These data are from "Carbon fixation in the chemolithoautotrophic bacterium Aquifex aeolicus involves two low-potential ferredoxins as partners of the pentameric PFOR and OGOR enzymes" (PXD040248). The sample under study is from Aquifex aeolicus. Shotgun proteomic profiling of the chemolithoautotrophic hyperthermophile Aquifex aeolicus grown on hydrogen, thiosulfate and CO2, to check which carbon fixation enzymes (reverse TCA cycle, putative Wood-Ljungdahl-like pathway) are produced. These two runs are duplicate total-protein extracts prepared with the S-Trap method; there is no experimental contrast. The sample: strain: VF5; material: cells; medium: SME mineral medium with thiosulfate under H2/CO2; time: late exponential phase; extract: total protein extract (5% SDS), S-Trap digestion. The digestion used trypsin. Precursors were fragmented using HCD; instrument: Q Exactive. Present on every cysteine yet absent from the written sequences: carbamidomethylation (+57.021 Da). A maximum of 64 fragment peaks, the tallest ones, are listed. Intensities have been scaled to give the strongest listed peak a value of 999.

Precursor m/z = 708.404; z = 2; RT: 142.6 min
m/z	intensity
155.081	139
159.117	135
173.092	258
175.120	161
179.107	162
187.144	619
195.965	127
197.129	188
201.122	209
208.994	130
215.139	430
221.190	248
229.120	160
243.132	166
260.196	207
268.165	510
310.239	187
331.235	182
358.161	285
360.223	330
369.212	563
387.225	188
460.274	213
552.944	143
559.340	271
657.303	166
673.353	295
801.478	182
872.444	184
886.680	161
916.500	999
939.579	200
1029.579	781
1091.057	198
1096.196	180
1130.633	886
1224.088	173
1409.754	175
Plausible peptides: {"ATLTIDEIVEAIK": "99%"}
Chemical formula: C63H110N14O22; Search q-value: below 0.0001; Source protein: Large ribosomal subunit protein bL12 (rplL, P0A466); Neutral mass: 1414.793 Da
Peak labels: [(155.081, "b2-H2O"), (173.092, "b2"), (187.144, "internal-TL-CO"), (197.129, "internal-TL-H2O"), (201.122, "internal-ID-CO"), (215.139, "internal-TL"), (229.120, "internal-ID"), (243.132, "internal-EI"), (260.196, "y2"), (268.165, "b3-H2O"), (331.235, "y3"), (358.161, "internal-IDE"), (369.212, "b4-H2O"), (387.225, "b4"), (460.274, "y4"), (559.340, "y5"), (801.478, "y7"), (916.500, "y8"), (1029.579, "y9"), (1130.633, "y10")]